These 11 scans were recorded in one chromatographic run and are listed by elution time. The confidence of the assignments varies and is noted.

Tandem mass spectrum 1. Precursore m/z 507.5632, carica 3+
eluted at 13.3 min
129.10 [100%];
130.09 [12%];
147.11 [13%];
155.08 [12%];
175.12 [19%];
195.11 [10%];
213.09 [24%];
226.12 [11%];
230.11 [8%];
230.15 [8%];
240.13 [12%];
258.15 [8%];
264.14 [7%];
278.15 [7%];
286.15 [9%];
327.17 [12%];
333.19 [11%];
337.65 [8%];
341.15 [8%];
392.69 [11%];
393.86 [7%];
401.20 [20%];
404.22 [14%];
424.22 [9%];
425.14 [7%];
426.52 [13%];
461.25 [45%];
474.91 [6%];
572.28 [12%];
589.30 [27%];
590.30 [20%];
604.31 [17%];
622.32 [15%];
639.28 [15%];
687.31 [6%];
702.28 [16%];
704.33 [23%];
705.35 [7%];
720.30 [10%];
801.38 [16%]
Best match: KES[Phospho]PPTPDQGAASR (99%)
PTMs: phosphorylation on S3; Mass error: +0.6 ppm; Explained intensity: 59%; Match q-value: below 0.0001; Source protein: Serine/threonine-protein kinase PAK 5 (Pak5, Q8C015); Location: 102-115; Observed mass: 1519.668 Da
Fragment matches:
129.10 [100%] [unknown];
130.09 [12%] [unknown];
147.11 [13%] [unknown];
155.08 [12%] [unknown];
175.12 [19%] [y1];
195.11 [10%] [internal-PP];
213.09 [24%] [internal-PD];
226.12 [11%] [unknown];
230.11 [8%] [internal-AAS];
230.15 [8%] [a2];
240.13 [12%] [b2-H2O];
258.15 [8%] [b2];
264.14 [7%] [unknown];
278.15 [7%] [unknown];
286.15 [9%] [y6-H2O++];
327.17 [12%] [b3-H3PO4];
333.19 [11%] [y3];
337.65 [8%] [unknown];
341.15 [8%] [internal-PDQ];
392.69 [11%] [y8-NH3++];
393.86 [7%] [unknown];
401.20 [20%] [y8++];
404.22 [14%] [y4];
424.22 [9%] [b4-H3PO4];
425.14 [7%] [b3];
426.52 [13%] [unknown];
461.25 [45%] [y5];
474.91 [6%] [unknown];
572.28 [12%] [y6-NH3];
589.30 [27%] [y6];
590.30 [20%] [unknown];
604.31 [17%] [unknown];
622.32 [15%] [b6-H3PO4];
639.28 [15%] [unknown];
687.31 [6%] [y7-NH3];
702.28 [16%] [b6-H2O];
704.33 [23%] [y7];
705.35 [7%] [unknown];
720.30 [10%] [b6];
801.38 [16%] [y8]

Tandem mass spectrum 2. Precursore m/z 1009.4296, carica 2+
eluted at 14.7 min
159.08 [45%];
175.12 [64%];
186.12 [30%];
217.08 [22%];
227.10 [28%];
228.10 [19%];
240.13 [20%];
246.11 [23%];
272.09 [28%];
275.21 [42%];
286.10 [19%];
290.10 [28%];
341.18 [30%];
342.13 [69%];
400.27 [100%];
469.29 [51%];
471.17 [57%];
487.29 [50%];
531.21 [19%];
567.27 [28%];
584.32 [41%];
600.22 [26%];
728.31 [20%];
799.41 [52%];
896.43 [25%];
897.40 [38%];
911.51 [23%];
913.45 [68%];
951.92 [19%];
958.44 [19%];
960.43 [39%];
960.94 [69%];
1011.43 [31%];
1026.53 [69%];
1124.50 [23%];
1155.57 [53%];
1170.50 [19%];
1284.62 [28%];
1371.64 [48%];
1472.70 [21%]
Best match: SASSDTSEELNSQDS[Phospho]PKR (90%)
PTMs: phosphorylation on S15; Mass error: +8.6 ppm; Explained intensity: 64%; Source protein: Na(+)/H(+) exchange regulatory cofactor NHE-RF1 (Nherf1, P70441); Location: 283-300; Observed mass: 2016.845 Da
Fragment matches:
159.08 [45%] [b2];
175.12 [64%] [y1];
186.12 [30%] [unknown];
217.08 [22%] [internal-DT];
227.10 [28%] [unknown];
228.10 [19%] [b3-H2O];
240.13 [20%] [unknown];
246.11 [23%] [b3];
272.09 [28%] [internal-SSD-H2O];
275.21 [42%] [unknown];
286.10 [19%] [unknown];
290.10 [28%] [internal-SSD];
341.18 [30%] [unknown];
342.13 [69%] [unknown];
400.27 [100%] [y3];
469.29 [51%] [y4-H3PO4];
471.17 [57%] [unknown];
487.29 [50%] [unknown];
531.21 [19%] [b6-H2O];
567.27 [28%] [y4];
584.32 [41%] [y5-H3PO4];
600.22 [26%] [unknown];
728.31 [20%] [unknown];
799.41 [52%] [y7-H3PO4];
896.43 [25%] [unknown];
897.40 [38%] [unknown];
911.51 [23%] [unknown];
913.45 [68%] [y8-H3PO4];
951.92 [19%] [unknown];
958.44 [19%] [unknown];
960.43 [39%] [precursor-H3PO4++];
960.94 [69%] [precursor-H3PO4++ iso1];
1011.43 [31%] [y8];
1026.53 [69%] [y9-H3PO4];
1124.50 [23%] [y9];
1155.57 [53%] [y10-H3PO4];
1170.50 [19%] [unknown];
1284.62 [28%] [y11-H3PO4];
1371.64 [48%] [y12-H3PO4];
1472.70 [21%] [y13-H3PO4]

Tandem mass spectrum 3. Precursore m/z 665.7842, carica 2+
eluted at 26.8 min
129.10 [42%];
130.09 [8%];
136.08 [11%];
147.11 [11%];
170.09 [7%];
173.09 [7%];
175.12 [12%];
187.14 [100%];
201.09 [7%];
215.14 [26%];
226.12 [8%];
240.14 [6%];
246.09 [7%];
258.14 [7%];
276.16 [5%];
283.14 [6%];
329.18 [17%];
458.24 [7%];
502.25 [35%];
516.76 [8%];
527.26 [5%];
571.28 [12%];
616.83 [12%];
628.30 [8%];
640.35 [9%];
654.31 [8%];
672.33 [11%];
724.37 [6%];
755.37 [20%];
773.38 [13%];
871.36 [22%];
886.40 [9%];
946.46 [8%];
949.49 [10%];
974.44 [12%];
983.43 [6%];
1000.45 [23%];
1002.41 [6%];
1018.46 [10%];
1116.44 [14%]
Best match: TLNMTTS[Phospho]PEEK (95%)
PTMs: phosphorylation on S7; Mass error: +1.1 ppm; Explained intensity: 60%; Source protein: GMP synthase [glutamine-hydrolyzing] (Gmps, Q3THK7); Location: 326-336; Observed mass: 1329.554 Da
Fragment matches:
129.10 [42%] [y1-H2O];
130.09 [8%] [y1-NH3];
136.08 [11%] [unknown];
147.11 [11%] [y1];
170.09 [7%] [unknown];
173.09 [7%] [unknown];
175.12 [12%] [unknown];
187.14 [100%] [a2];
201.09 [7%] [unknown];
215.14 [26%] [b2];
226.12 [8%] [unknown];
240.14 [6%] [unknown];
246.09 [7%] [internal-NM];
258.14 [7%] [y2-H2O];
276.16 [5%] [y2];
283.14 [6%] [unknown];
329.18 [17%] [b3];
458.24 [7%] [unknown];
502.25 [35%] [y4];
516.76 [8%] [unknown];
527.26 [5%] [unknown];
571.28 [12%] [y5-H3PO4];
616.83 [12%] [unknown];
628.30 [8%] [unknown];
640.35 [9%] [unknown];
654.31 [8%] [unknown];
672.33 [11%] [y6-H3PO4];
724.37 [6%] [unknown];
755.37 [20%] [unknown];
773.38 [13%] [y7-H3PO4];
871.36 [22%] [y7];
886.40 [9%] [unknown];
946.46 [8%] [unknown];
949.49 [10%] [unknown];
974.44 [12%] [unknown];
983.43 [6%] [unknown];
1000.45 [23%] [unknown];
1002.41 [6%] [unknown];
1018.46 [10%] [y9-H3PO4];
1116.44 [14%] [y9]

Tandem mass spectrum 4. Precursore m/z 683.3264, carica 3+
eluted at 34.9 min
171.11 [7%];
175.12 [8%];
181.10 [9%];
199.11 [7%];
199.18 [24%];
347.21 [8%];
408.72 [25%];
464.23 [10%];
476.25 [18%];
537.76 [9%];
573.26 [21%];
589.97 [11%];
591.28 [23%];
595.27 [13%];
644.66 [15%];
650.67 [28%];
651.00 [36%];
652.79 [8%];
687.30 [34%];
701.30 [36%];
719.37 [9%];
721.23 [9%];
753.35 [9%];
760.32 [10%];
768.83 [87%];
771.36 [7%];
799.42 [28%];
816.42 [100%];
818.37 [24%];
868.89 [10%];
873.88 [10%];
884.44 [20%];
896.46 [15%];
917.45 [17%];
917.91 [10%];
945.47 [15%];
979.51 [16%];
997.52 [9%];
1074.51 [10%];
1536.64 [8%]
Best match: S[Phospho]LPDRTPFHTSLHSGTSK (60%)
Observed mass: 2046.957 Da
Fragment matches:
171.11 [7%] [unknown];
175.12 [8%] [unknown];
181.10 [9%] [unknown];
199.11 [7%] [unknown];
199.18 [24%] [unknown];
347.21 [8%] [unknown];
408.72 [25%] [y8++];
464.23 [10%] [unknown];
476.25 [18%] [unknown];
537.76 [9%] [unknown];
573.26 [21%] [unknown];
589.97 [11%] [y16+++];
591.28 [23%] [unknown];
595.27 [13%] [unknown];
644.66 [15%] [unknown];
650.67 [28%] [precursor-H3PO4+++];
651.00 [36%] [precursor-H3PO4+++ iso1];
652.79 [8%] [unknown];
687.30 [34%] [unknown];
701.30 [36%] [unknown];
719.37 [9%] [unknown];
721.23 [9%] [unknown];
753.35 [9%] [unknown];
760.32 [10%] [unknown];
768.83 [87%] [unknown];
771.36 [7%] [unknown];
799.42 [28%] [unknown];
816.42 [100%] [y8];
818.37 [24%] [unknown];
868.89 [10%] [unknown];
873.88 [10%] [unknown];
884.44 [20%] [y16++];
896.46 [15%] [b8-H3PO4];
917.45 [17%] [y9];
917.91 [10%] [unknown];
945.47 [15%] [unknown];
979.51 [16%] [unknown];
997.52 [9%] [unknown];
1074.51 [10%] [unknown];
1536.64 [8%] [unknown]

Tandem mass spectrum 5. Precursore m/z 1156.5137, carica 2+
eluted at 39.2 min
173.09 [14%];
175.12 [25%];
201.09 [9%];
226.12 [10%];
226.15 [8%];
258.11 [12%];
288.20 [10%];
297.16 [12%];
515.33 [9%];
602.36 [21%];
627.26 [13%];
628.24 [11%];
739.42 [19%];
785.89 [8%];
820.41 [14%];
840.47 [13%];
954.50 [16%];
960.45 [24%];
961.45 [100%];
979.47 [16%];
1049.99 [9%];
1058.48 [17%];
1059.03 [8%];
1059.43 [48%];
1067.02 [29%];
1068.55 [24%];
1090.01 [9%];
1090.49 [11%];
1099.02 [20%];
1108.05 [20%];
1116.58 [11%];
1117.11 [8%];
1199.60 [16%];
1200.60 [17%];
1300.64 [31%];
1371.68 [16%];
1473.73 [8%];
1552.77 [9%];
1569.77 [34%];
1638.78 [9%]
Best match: QSVM[Oxidation]NS[Phospho]PTATMNNTHSNILR (80%) or QS[Phospho]VM[Oxidation]NSPTATMNNTHSNILR (15%)
Source protein: Glutamate receptor ionotropic, NMDA 2B (Grin2b, Q01097); Location: 881-900; Observed mass: 2311.013 Da
Fragment matches under the best match:
173.09 [14%] [unknown];
175.12 [25%] [y1];
201.09 [9%] [unknown];
226.12 [10%] [unknown];
226.15 [8%] [unknown];
258.11 [12%] [unknown];
288.20 [10%] [y2];
297.16 [12%] [b3-H2O];
515.33 [9%] [y4];
602.36 [21%] [y5];
627.26 [13%] [unknown];
628.24 [11%] [unknown];
739.42 [19%] [y6];
785.89 [8%] [unknown];
820.41 [14%] [unknown];
840.47 [13%] [y7];
954.50 [16%] [y8];
960.45 [24%] [unknown];
961.45 [100%] [unknown];
979.47 [16%] [unknown];
1049.99 [9%] [unknown];
1058.48 [17%] [unknown];
1059.03 [8%] [unknown];
1059.43 [48%] [unknown];
1067.02 [29%] [unknown];
1068.55 [24%] [y9];
1090.01 [9%] [unknown];
1090.49 [11%] [unknown];
1099.02 [20%] [unknown];
1108.05 [20%] [unknown];
1116.58 [11%] [unknown];
1117.11 [8%] [unknown];
1199.60 [16%] [y10];
1200.60 [17%] [y10 iso1];
1300.64 [31%] [y11];
1371.68 [16%] [y12];
1473.73 [8%] [unknown];
1552.77 [9%] [y14-NH3];
1569.77 [34%] [y14];
1638.78 [9%] [y15-H3PO4]

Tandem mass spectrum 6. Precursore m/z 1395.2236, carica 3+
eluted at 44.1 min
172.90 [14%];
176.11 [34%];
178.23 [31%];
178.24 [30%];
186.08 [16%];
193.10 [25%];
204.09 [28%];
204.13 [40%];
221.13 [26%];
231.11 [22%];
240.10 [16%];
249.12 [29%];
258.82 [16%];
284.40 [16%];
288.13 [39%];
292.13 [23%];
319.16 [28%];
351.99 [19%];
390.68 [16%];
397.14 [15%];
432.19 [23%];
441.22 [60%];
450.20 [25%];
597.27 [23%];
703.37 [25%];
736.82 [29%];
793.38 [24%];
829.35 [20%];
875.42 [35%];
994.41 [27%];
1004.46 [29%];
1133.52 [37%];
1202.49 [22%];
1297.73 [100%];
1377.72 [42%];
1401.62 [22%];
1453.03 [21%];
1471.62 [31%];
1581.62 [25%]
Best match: none found
Observed mass: 4182.649 Da

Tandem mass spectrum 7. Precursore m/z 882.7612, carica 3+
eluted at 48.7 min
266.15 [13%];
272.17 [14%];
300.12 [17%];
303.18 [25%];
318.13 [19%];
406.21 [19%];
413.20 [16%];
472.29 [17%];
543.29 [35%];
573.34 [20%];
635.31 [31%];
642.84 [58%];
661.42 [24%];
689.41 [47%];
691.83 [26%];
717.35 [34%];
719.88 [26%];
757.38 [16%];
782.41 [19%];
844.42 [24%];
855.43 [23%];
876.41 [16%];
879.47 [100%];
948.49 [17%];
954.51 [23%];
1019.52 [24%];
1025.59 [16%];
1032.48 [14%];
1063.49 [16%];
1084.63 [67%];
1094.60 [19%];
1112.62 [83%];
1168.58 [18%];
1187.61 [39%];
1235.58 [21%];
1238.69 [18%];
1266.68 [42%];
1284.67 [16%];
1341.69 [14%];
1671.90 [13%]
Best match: KSSSSVHLMEPQTT[Phospho]VVHNATDGIK (15%) or KS[Phospho]SSSVHLMEPQTTVVHNATDGIK (10%) or KSSSS[Phospho]VHLMEPQTTVVHNATDGIK (10%) or KSSS[Phospho]SVHLMEPQTTVVHNATDGIK (10%)
Observed mass: 2645.262 Da
Fragment matches under the best match:
266.15 [13%] [unknown];
272.17 [14%] [unknown];
300.12 [17%] [unknown];
303.18 [25%] [unknown];
318.13 [19%] [unknown];
406.21 [19%] [unknown];
413.20 [16%] [unknown];
472.29 [17%] [unknown];
543.29 [35%] [unknown];
573.34 [20%] [unknown];
635.31 [31%] [unknown];
642.84 [58%] [unknown];
661.42 [24%] [unknown];
689.41 [47%] [unknown];
691.83 [26%] [unknown];
717.35 [34%] [unknown];
719.88 [26%] [unknown];
757.38 [16%] [unknown];
782.41 [19%] [unknown];
844.42 [24%] [unknown];
855.43 [23%] [y8];
876.41 [16%] [unknown];
879.47 [100%] [unknown];
948.49 [17%] [unknown];
954.51 [23%] [y9];
1019.52 [24%] [unknown];
1025.59 [16%] [unknown];
1032.48 [14%] [unknown];
1063.49 [16%] [unknown];
1084.63 [67%] [unknown];
1094.60 [19%] [unknown];
1112.62 [83%] [unknown];
1168.58 [18%] [unknown];
1187.61 [39%] [unknown];
1235.58 [21%] [unknown];
1238.69 [18%] [unknown];
1266.68 [42%] [unknown];
1284.67 [16%] [unknown];
1341.69 [14%] [unknown];
1671.90 [13%] [unknown]

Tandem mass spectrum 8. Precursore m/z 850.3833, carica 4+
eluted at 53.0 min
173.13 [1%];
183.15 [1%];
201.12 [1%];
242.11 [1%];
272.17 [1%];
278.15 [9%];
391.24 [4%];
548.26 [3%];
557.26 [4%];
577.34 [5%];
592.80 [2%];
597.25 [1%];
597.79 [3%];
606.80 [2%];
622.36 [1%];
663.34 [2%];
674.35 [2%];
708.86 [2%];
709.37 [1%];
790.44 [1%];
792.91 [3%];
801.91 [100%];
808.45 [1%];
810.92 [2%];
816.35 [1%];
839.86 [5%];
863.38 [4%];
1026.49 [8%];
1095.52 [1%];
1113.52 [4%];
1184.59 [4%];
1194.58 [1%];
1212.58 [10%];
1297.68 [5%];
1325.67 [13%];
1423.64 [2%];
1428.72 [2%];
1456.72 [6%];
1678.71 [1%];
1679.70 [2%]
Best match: TVGT[Phospho]PIASVPGSTNTGTVPGSEKDSDPMETEEK (35%) or TVGTPIAS[Phospho]VPGSTNTGTVPGSEKDSDPMETEEK (5%) or TVGTPIASVPGS[Phospho]TNTGTVPGSEKDSDPMETEEK (5%)
Observed mass: 3397.504 Da
Fragment matches under the best match:
173.13 [1%] [a2];
183.15 [1%] [unknown];
201.12 [1%] [b2];
242.11 [1%] [unknown];
272.17 [1%] [unknown];
278.15 [9%] [unknown];
391.24 [4%] [unknown];
548.26 [3%] [unknown];
557.26 [4%] [unknown];
577.34 [5%] [unknown];
592.80 [2%] [unknown];
597.25 [1%] [unknown];
597.79 [3%] [unknown];
606.80 [2%] [unknown];
622.36 [1%] [b7-H3PO4];
663.34 [2%] [unknown];
674.35 [2%] [unknown];
708.86 [2%] [unknown];
709.37 [1%] [unknown];
790.44 [1%] [unknown];
792.91 [3%] [unknown];
801.91 [100%] [unknown];
808.45 [1%] [b9-H3PO4];
810.92 [2%] [unknown];
816.35 [1%] [unknown];
839.86 [5%] [y15++];
863.38 [4%] [y7];
1026.49 [8%] [unknown];
1095.52 [1%] [unknown];
1113.52 [4%] [unknown];
1184.59 [4%] [unknown];
1194.58 [1%] [unknown];
1212.58 [10%] [unknown];
1297.68 [5%] [unknown];
1325.67 [13%] [unknown];
1423.64 [2%] [y28-NH3++];
1428.72 [2%] [unknown];
1456.72 [6%] [unknown];
1678.71 [1%] [y15];
1679.70 [2%] [y15 iso1]

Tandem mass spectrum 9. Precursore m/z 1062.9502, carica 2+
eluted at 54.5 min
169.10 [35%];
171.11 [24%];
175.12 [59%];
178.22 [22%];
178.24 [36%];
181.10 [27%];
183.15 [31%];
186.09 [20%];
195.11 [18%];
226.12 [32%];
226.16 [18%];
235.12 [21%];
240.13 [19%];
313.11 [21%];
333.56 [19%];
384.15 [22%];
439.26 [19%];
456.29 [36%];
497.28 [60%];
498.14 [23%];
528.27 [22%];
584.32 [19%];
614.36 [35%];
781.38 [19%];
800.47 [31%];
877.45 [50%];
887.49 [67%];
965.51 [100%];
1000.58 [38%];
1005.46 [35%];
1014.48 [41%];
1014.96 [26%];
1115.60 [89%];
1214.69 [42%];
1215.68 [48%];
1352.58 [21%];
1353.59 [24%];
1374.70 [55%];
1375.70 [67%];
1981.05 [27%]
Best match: DS[Phospho]SDEHC[Carbamidomethyl]VDISSVGTPLAR (55%) or DSS[Phospho]DEHC[Carbamidomethyl]VDISSVGTPLAR (45%)
Source protein: Voltage-dependent R-type calcium channel subunit alpha-1E (Cacna1e, Q61290); Location: 427-445; Observed mass: 2123.886 Da
Fragment matches under the best match:
169.10 [35%] [unknown];
171.11 [24%] [unknown];
175.12 [59%] [y1];
178.22 [22%] [unknown];
178.24 [36%] [unknown];
181.10 [27%] [unknown];
183.15 [31%] [unknown];
186.09 [20%] [unknown];
195.11 [18%] [unknown];
226.12 [32%] [unknown];
226.16 [18%] [unknown];
235.12 [21%] [unknown];
240.13 [19%] [unknown];
313.11 [21%] [unknown];
333.56 [19%] [unknown];
384.15 [22%] [unknown];
439.26 [19%] [y4-NH3];
456.29 [36%] [y4];
497.28 [60%] [unknown];
498.14 [23%] [unknown];
528.27 [22%] [unknown];
584.32 [19%] [unknown];
614.36 [35%] [y6];
781.38 [19%] [unknown];
800.47 [31%] [y8];
877.45 [50%] [unknown];
887.49 [67%] [y9];
965.51 [100%] [unknown];
1000.58 [38%] [y10];
1005.46 [35%] [unknown];
1014.48 [41%] [unknown];
1014.96 [26%] [unknown];
1115.60 [89%] [y11];
1214.69 [42%] [y12];
1215.68 [48%] [y12 iso1];
1352.58 [21%] [unknown];
1353.59 [24%] [unknown];
1374.70 [55%] [y13];
1375.70 [67%] [y13 iso1];
1981.05 [27%] [unknown]

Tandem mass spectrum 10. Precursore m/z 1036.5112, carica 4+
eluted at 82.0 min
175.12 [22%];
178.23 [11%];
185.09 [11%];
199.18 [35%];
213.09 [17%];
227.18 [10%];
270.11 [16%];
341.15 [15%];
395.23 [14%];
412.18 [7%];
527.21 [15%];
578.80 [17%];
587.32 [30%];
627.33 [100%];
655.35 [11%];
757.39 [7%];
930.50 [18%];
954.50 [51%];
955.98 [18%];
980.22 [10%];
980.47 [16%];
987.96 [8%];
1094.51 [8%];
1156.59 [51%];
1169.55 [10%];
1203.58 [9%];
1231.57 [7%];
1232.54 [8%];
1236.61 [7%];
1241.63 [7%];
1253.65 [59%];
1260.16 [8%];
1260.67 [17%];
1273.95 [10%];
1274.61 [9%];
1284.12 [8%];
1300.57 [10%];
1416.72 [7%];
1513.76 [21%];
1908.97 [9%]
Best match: LLPDGAADGSFYLHS[Phospho]PEGLSKPPLSPYPPEGASKPLSDR (65%) or LLPDGAADGS[Phospho]FYLHSPEGLSKPPLSPYPPEGASKPLSDR (20%)
Observed mass: 4142.016 Da
Fragment matches under the best match:
175.12 [22%] [y1];
178.23 [11%] [unknown];
185.09 [11%] [internal-SP];
199.18 [35%] [a2];
213.09 [17%] [internal-PD];
227.18 [10%] [b2];
270.11 [16%] [internal-PDG];
341.15 [15%] [internal-PDGA];
395.23 [14%] [internal-PPLS];
412.18 [7%] [internal-PDGAA];
527.21 [15%] [internal-PDGAAD];
578.80 [17%] [y11++];
587.32 [30%] [y5];
627.33 [100%] [y12++];
655.35 [11%] [internal-PPLSPY];
757.39 [7%] [y14++];
930.50 [18%] [y9];
954.50 [51%] [y18++];
955.98 [18%] [unknown];
980.22 [10%] [unknown];
980.47 [16%] [unknown];
987.96 [8%] [unknown];
1094.51 [8%] [unknown];
1156.59 [51%] [y11];
1169.55 [10%] [unknown];
1203.58 [9%] [unknown];
1231.57 [7%] [unknown];
1232.54 [8%] [unknown];
1236.61 [7%] [y12-NH3];
1241.63 [7%] [unknown];
1253.65 [59%] [y12];
1260.16 [8%] [y24++];
1260.67 [17%] [unknown];
1273.95 [10%] [y36+++];
1274.61 [9%] [unknown];
1284.12 [8%] [unknown];
1300.57 [10%] [unknown];
1416.72 [7%] [y13];
1513.76 [21%] [y14];
1908.97 [9%] [unknown]

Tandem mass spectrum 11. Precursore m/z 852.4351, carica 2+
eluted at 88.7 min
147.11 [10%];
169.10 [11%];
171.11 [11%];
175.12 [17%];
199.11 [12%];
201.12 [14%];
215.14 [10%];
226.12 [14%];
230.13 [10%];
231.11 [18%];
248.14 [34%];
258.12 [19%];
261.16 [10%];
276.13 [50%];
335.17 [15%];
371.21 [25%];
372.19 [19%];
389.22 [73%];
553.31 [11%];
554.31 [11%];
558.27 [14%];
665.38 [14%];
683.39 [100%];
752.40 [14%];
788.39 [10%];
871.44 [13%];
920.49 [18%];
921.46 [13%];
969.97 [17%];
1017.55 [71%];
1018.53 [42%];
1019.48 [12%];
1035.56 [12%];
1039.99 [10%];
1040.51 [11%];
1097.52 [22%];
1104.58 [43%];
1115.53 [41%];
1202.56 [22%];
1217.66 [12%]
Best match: QFLISPPAS[Phospho]PPVGWK (99%)
PTMs: phosphorylation on S9; Mass error: +4.3 ppm; Explained intensity: 67%; Observed mass: 1702.856 Da
Fragment matches:
147.11 [10%] [y1];
169.10 [11%] [internal-PA];
171.11 [11%] [unknown];
175.12 [17%] [unknown];
199.11 [12%] [unknown];
201.12 [14%] [internal-IS];
215.14 [10%] [unknown];
226.12 [14%] [unknown];
230.13 [10%] [unknown];
231.11 [18%] [unknown];
248.14 [34%] [a2];
258.12 [19%] [b2-H2O];
261.16 [10%] [internal-FL];
276.13 [50%] [b2];
335.17 [15%] [unknown];
371.21 [25%] [b3-H2O];
372.19 [19%] [b3-NH3];
389.22 [73%] [b3];
553.31 [11%] [unknown];
554.31 [11%] [unknown];
558.27 [14%] [y10++];
665.38 [14%] [unknown];
683.39 [100%] [y6];
752.40 [14%] [y7-H3PO4];
788.39 [10%] [unknown];
871.44 [13%] [unknown];
920.49 [18%] [unknown];
921.46 [13%] [unknown];
969.97 [17%] [unknown];
1017.55 [71%] [y10-H3PO4];
1018.53 [42%] [unknown];
1019.48 [12%] [unknown];
1035.56 [12%] [unknown];
1039.99 [10%] [unknown];
1040.51 [11%] [unknown];
1097.52 [22%] [y10-H2O];
1104.58 [43%] [y11-H3PO4];
1115.53 [41%] [y10];
1202.56 [22%] [y11];
1217.66 [12%] [y12-H3PO4]

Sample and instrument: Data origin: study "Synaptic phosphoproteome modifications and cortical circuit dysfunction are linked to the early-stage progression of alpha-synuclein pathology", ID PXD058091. The sample was prepared from Mus musculus. Experimental condition: strain: C57; material: sensorimotor cortex homogenate; treatment: monomeric alpha-synuclein (control); time: 3 months post-injection; extract: phosphopeptide enrichment (PolyMAC). Proteins were proteolysed with trypsin. MS/MS on Orbitrap Fusion Lumos, fragmentation by HCD.